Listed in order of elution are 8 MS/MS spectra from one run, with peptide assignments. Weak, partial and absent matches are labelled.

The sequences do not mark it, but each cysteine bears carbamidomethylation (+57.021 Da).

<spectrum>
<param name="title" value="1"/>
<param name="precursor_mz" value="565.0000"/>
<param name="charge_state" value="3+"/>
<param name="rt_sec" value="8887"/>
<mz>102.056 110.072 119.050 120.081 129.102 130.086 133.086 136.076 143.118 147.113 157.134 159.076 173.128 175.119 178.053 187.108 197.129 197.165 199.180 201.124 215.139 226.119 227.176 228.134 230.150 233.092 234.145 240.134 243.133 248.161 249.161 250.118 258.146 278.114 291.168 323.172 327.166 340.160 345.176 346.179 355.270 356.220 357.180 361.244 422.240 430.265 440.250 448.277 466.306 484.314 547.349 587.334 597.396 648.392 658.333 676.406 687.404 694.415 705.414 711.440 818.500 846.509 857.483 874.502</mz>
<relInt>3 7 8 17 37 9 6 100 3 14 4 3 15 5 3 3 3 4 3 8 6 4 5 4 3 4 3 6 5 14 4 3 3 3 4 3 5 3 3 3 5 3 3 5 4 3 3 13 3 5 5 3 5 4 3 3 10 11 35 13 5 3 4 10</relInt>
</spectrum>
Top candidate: KLIELNYLGTVSLTK via the M+1 peak
Estimated probability: 90%
Fragment annotation:
mz,ion
147.113,y1+
248.161,y2+
361.244,y3+
448.277,y4+
547.349,y5+
648.392,y6+
705.414,y7+
818.500,y8+
355.270,b3+
484.314,b4+
597.396,b5+
711.440,b6+
356.220,b6++
874.502,b7+
129.102,y1-H2O+
130.086,y1-NH3+
230.150,y2-H2O+
430.265,y4-H2O+
687.404,y7-H2O+
466.306,b4-H2O+
234.145,b4-NH3++
694.415,b6-NH3+
857.483,b7-NH3+
846.509,a7+
159.076,internal GT
173.128,internal TV-CO
187.108,internal VS
197.129,internal LT-H2O
199.180,internal LI-CO
201.124,internal TV
215.139,internal LT
227.176,internal LI
228.134,internal LN
240.134,internal GTV-H2O
243.133,internal IE
250.118,internal NY-CO
258.146,internal GTV
278.114,internal NY
345.176,internal GTVS
357.180,internal ELN
102.056,E immonium
136.076,Y immonium

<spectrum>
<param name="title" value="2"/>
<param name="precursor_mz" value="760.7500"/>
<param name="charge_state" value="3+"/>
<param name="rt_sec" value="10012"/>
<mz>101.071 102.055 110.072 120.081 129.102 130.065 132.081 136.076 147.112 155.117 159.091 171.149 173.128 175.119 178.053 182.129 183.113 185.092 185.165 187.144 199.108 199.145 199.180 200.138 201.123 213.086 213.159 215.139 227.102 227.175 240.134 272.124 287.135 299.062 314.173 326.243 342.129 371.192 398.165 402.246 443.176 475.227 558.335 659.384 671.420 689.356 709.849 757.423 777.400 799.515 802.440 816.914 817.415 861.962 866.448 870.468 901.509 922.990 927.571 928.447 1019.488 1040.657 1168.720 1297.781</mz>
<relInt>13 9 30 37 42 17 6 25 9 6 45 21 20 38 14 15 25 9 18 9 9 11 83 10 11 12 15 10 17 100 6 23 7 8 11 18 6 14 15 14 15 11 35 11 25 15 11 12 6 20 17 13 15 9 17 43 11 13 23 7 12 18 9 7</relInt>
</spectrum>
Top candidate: LLVVDPETDEQLQKLGVQVR via the M+1 peak
Estimated probability: 90%
Fragment annotation:
mz,ion
175.119,y1+
402.246,y3+
558.335,y5+
671.420,y6+
799.515,y7+
927.571,y8+
1040.657,y9+
1168.720,y10+
757.423,y13++
870.468,y15++
227.175,b2+
326.243,b3+
861.962,y15-NH3++
199.180,a2+
314.173,internal VVD
342.129,internal DPE
371.192,internal EQL
443.176,internal DPET
101.071,Q immonium
102.055,E immonium

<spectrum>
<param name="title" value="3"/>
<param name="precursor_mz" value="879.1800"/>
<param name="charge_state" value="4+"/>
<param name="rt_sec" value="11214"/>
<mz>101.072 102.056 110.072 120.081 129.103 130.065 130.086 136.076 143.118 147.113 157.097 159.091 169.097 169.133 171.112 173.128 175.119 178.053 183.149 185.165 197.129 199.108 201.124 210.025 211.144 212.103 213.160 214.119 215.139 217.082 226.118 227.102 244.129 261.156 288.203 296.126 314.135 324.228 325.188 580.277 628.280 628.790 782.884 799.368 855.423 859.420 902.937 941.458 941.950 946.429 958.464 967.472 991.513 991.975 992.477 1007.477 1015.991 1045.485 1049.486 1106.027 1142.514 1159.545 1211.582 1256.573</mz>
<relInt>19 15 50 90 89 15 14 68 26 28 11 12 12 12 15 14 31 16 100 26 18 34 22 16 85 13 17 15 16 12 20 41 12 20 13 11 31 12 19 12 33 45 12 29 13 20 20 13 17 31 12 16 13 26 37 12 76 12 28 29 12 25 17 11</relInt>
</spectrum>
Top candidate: DSENKGPAFVNPLIPESPEEEELFRQGELNK via the M+1 peak
Estimated probability: 65%
Next best: DSENKGPAFVN[+0.9840]PLIPESPEEEELFRQGELNK (confidence 20%)
The 1 Da shift has two readings: isotope or deamidation.
Fragment annotation for the first candidate:
mz,ion
147.113,y1+
261.156,y2+
991.513,y8+
859.420,y14++
902.937,y15++
967.472,y16++
1015.991,y17++
799.368,b8+
946.429,b9+
1045.485,b10+
1159.545,b11+
580.277,b11++
1256.573,b12+
628.790,b12++
129.103,y1-H2O+
130.086,y1-NH3+
244.129,y2-NH3+
958.464,y16-H2O++
1007.477,y17-NH3++
1142.514,b11-NH3+
226.118,internal GPA
296.126,internal PES-H2O
314.135,internal PES
324.228,internal PLI
325.188,internal NPL
101.072,Q immonium
102.056,E immonium
120.081,F immonium

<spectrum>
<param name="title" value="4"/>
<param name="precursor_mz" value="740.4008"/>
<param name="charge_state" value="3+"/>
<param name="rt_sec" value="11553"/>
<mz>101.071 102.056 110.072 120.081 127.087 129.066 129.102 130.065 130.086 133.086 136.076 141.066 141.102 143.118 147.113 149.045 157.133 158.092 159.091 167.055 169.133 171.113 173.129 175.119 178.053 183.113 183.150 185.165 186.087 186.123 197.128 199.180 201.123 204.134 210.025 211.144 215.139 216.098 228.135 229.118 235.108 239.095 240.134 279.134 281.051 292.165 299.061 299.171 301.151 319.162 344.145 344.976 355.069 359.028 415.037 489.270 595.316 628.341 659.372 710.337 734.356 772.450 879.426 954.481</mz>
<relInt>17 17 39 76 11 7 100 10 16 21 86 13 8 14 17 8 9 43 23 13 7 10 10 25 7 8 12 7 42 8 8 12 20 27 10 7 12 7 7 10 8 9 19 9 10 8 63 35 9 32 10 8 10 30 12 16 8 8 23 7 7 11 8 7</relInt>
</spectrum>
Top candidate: NAIIDDYKVTSQVLGLGIN[+0.9840]GK
Estimated probability: 90%
Fragment annotation:
mz,ion
147.113,y1+
204.134,y2+
319.162,y3+
489.270,y5+
659.372,y7+
772.450,y8+
186.087,b2+
299.171,b3+
129.102,y1-H2O+
130.086,y1-NH3+
186.123,y2-H2O+
301.151,y3-H2O+
158.092,a2+
228.135,internal GLG
344.145,internal IDD
101.071,Q immonium
136.076,Y immonium

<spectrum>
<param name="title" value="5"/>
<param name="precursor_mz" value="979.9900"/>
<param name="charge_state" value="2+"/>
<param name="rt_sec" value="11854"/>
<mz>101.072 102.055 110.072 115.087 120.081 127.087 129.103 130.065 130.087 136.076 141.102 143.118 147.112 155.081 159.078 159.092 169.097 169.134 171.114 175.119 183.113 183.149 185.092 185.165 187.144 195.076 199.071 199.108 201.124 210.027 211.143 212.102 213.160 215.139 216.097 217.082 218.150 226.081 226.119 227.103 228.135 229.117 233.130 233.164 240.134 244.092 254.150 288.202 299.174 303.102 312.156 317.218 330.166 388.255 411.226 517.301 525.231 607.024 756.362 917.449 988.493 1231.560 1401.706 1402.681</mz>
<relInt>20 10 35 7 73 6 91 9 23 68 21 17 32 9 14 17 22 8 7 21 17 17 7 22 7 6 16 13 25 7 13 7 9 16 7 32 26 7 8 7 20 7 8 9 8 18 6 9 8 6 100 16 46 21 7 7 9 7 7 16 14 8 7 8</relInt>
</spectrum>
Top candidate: DTLVQGLNEAGDDLEAVAK via the M+1 peak
Estimated probability: 90%
Fragment annotation:
mz,ion
147.112,y1+
218.150,y2+
317.218,y3+
388.255,y4+
517.301,y5+
917.449,y9+
988.493,y10+
217.082,b2+
330.166,b3+
129.103,y1-H2O+
130.087,y1-NH3+
201.124,y2-NH3+
756.362,y15-H2O++
199.071,b2-H2O+
312.156,b3-H2O+
411.226,b4-H2O+
244.092,internal AGD
101.072,Q immonium
102.055,E immonium

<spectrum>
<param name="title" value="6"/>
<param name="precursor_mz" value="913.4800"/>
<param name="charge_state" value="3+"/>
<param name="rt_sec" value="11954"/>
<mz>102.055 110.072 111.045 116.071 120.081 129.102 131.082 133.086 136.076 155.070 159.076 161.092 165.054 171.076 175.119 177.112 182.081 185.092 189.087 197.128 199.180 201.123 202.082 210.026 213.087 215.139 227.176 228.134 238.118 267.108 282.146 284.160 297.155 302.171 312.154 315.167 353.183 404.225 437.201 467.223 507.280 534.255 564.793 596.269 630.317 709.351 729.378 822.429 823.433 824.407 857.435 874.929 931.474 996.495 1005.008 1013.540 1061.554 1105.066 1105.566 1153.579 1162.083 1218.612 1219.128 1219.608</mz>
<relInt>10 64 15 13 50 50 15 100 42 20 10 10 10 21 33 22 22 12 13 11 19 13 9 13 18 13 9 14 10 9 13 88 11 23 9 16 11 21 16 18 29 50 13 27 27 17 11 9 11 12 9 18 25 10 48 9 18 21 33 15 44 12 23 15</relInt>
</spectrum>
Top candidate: STLINSLFLTNLYEDRQVPEASAR via the M+1 peak
Estimated probability: 90%
Fragment annotation:
mz,ion
175.119,y1+
404.225,y4+
630.317,y6+
729.378,y7+
857.435,y8+
1013.540,y9+
507.280,y9++
564.793,y10++
824.407,y14++
874.929,y15++
931.474,y16++
1061.554,y18++
1105.066,y19++
1162.083,y20++
1218.612,y21++
189.087,b2+
302.171,b3+
1005.008,b17++
1153.579,y20-NH3++
171.076,b2-H2O+
284.160,b3-H2O+
996.495,b17-NH3++
161.092,a2+
131.082,internal AS-CO
159.076,internal AS
197.128,internal VP
199.180,internal LI-CO
201.123,internal SL
202.082,internal NS
215.139,internal TL
227.176,internal LI
228.134,internal IN
297.155,internal INS-H2O
315.167,internal INS
102.055,E immonium
120.081,F immonium
136.076,Y immonium
1105.566,y19++ M+1

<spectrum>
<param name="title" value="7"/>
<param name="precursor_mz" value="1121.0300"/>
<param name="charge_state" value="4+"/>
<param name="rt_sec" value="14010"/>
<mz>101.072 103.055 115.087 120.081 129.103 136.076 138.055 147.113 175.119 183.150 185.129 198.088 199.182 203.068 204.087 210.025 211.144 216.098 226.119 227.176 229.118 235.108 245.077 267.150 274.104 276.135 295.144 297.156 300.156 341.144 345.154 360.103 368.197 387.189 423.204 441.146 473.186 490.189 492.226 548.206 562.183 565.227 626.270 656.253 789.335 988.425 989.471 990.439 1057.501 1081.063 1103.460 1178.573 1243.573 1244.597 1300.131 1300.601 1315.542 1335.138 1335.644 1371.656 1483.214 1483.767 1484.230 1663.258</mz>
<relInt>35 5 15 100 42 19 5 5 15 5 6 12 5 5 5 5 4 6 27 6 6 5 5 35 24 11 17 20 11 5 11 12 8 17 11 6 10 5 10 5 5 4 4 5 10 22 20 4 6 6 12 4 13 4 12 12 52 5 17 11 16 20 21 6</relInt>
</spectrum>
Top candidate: FFQSFSDALIDEDPQAALEELTKALEQKPDDAQYYCQR via the M+1 peak
Estimated probability: 85%
Fragment annotation:
mz,ion
175.119,y1+
626.270,y4+
789.335,y5+
988.425,y7+
1103.460,y8+
1315.542,y10+
1057.501,y17++
1178.573,y19++
1335.138,y22++
1483.214,y25++
295.144,b2+
423.204,b3+
492.226,b4-H2O+
267.150,a2+
274.104,internal SDA
297.156,internal PQA
300.156,internal DAL
341.144,internal DPQ
360.103,internal DED
387.189,internal SDAL
473.186,internal IDED
101.072,Q immonium
120.081,F immonium
136.076,Y immonium
1335.644,y22++ M+1

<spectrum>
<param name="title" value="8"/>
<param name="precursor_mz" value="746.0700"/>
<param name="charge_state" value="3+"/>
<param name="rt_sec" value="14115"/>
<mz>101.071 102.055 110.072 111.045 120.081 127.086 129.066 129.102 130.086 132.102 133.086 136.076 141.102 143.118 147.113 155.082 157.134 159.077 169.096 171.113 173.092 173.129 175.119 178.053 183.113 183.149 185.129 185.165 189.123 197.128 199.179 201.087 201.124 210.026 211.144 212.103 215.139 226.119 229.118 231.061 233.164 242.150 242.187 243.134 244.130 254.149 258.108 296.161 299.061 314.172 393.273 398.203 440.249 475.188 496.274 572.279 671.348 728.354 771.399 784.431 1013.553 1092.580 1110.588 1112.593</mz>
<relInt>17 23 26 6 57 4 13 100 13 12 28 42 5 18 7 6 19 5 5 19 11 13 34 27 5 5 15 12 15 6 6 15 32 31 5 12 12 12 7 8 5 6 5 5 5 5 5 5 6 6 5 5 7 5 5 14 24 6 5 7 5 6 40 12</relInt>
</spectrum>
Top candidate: EALAQTVLAEVPTQLVSYFR via the M+1 peak
Estimated probability: 65%
Next best: EALAQ[+0.9840]TVLAEVPTQLVSYFR (confidence 20%)
The 1 Da shift has two readings: isotope or deamidation.
Fragment annotation for the first candidate:
mz,ion
175.119,y1+
243.134,y3++
572.279,y4+
671.348,y5+
784.431,y6+
1013.553,y8+
1110.588,y9+
201.087,b2+
314.172,b3+
1092.580,y9-H2O+
296.161,b3-H2O+
102.055,a1+
173.092,a2+
440.249,internal PTQL
101.071,Q immonium
120.081,F immonium
136.076,Y immonium

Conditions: The specimen is from Homo sapiens. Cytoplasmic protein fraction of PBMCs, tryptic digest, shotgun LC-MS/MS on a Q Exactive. Sample details: material: peripheral blood mononuclear cells; treatment: inflammatory stimulation plus dexamethasone; extract: cytoplasmic proteins. The peptides result from digestion with trypsin. For these spectra the fragmentation method was HCD.